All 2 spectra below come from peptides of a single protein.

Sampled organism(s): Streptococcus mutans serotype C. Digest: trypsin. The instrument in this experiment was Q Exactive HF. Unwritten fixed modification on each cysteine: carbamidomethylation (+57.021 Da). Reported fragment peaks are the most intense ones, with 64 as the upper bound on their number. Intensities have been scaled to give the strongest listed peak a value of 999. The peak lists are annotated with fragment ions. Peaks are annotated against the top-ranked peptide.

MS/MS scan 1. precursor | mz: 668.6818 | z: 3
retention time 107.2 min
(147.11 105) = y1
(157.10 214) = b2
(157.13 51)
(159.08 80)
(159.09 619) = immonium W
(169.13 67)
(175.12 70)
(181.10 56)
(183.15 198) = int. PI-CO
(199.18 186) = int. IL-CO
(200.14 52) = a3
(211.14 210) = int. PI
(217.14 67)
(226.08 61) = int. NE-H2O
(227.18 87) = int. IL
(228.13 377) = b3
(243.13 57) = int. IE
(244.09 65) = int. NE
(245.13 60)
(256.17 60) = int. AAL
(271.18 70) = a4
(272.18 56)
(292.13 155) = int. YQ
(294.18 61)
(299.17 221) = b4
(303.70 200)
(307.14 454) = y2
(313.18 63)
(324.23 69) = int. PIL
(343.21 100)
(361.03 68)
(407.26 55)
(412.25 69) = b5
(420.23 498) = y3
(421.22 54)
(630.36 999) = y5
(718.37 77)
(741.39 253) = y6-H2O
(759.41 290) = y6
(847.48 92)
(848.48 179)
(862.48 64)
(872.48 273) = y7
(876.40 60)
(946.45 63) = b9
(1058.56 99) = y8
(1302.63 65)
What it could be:
* GVAALYQNEWIEPILCK, probability 0.99

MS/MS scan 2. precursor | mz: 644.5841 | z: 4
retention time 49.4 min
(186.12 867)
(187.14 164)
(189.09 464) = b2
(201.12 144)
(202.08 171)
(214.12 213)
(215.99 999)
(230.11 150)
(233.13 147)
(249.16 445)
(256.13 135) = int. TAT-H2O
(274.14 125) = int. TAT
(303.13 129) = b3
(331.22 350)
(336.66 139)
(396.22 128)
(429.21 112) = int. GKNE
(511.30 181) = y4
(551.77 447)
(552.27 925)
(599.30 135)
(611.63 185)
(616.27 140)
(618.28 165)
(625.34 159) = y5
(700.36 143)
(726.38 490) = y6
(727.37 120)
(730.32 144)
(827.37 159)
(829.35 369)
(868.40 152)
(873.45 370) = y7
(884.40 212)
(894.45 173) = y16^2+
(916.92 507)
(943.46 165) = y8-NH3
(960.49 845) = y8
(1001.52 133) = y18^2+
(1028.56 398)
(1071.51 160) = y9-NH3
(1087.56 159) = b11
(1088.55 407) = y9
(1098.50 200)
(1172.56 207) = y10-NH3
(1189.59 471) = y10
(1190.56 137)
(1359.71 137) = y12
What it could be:
* TSNVTATIGKNEGITQSFTNHNIK, probability 0.99

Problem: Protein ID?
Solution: ATP-binding protein (SMU_683, Q8DV33).

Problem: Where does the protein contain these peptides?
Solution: TSNVTATIGKNEGITQSFTNHNIK (427-450), GVAALYQNEWIEPILCK (963-979).

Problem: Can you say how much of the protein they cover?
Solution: They account for 41 of the protein's 1137 residues (4%).